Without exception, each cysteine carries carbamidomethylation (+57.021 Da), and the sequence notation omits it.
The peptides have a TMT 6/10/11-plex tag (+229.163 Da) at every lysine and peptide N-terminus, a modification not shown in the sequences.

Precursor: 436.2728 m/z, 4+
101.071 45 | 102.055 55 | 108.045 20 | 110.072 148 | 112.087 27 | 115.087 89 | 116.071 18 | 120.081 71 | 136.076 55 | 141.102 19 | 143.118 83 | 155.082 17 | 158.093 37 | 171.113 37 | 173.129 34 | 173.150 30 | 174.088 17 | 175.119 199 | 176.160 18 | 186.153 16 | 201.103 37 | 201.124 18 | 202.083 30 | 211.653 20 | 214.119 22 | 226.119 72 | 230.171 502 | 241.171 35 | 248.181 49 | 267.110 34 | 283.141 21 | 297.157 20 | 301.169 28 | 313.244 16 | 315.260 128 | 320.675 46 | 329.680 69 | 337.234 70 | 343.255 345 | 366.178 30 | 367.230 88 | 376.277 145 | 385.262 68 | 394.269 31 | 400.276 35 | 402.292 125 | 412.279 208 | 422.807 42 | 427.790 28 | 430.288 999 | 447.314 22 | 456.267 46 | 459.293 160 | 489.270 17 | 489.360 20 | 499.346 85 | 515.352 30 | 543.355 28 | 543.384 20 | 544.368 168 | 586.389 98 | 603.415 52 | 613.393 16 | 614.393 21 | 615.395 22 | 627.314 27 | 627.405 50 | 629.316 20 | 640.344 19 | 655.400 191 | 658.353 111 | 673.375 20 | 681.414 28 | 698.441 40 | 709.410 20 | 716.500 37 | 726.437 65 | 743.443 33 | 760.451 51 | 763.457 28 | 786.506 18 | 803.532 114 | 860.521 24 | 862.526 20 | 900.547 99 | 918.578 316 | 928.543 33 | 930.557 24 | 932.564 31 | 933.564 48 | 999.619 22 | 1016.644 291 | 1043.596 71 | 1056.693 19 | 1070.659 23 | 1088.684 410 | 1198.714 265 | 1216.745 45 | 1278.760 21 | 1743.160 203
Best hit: LSPQAVNSIAKR (prob. 0.99)
Error: +0.3 ppm; Cleavages seen: 9 of 11; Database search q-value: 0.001; Protein's organism: Homo sapiens; Observed mass: 1741.062 Da; Order not shown by the fragments: P3-Q4, A10-K11
Marked peaks:
- Imm-Q, 101.071
- Imm-R-NH3, 112.087
- int. AV-CO, 143.118
- y1-NH3, 158.093
- int. AV, 171.113
- int. SI-CO, 173.129
- int. NS-CO, 174.088
- y1, 175.119
- int. SI, 201.124
- int. NS, 202.083
- int. VN, 214.119
- int. PQ, 226.119
- intact tag, 230.171
- int. PQA, 297.157
- a1, 315.260
- b1, 343.255
- a2, 402.292
- b2-H2O, 412.279
- b2, 430.288
- y6²⁺, 459.293
- a3, 499.346
- y2-NH3, 515.352
- y3-NH3, 586.389
- y3, 603.415
- a4, 627.405
- b4, 655.400
- a5, 698.441
- b5-NH3, 709.410
- y4, 716.500
- b5, 726.437
- y5-NH3, 786.506
- y5, 803.532
- y6-NH3, 900.547
- y7-NH3, 999.619
- y7, 1016.644
- y8-NH3, 1070.659
- y9-NH3, 1198.714

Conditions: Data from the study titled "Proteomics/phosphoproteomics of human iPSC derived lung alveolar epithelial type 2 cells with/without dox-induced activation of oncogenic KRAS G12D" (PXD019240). The sample material stems from Homo sapiens. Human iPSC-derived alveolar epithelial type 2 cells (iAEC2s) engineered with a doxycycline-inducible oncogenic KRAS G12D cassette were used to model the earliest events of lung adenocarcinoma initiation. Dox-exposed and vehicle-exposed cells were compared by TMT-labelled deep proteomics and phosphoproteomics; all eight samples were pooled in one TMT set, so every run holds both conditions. The sample: strain: iPSC line with NKX2-1 GFP and SFTPC tdTomato reporters; material: iPSC-derived alveolar epithelial type 2 cells; genotype: doxycycline-inducible KRAS G12D in AAVS1; extract: whole proteome; tmt mix: doxycycline vs vehicle. The protein sample was treated with trypsin for digestion. The instrument in this experiment was Q Exactive HF-X. The software merged each recognised isotope cluster into one peak at charge 1.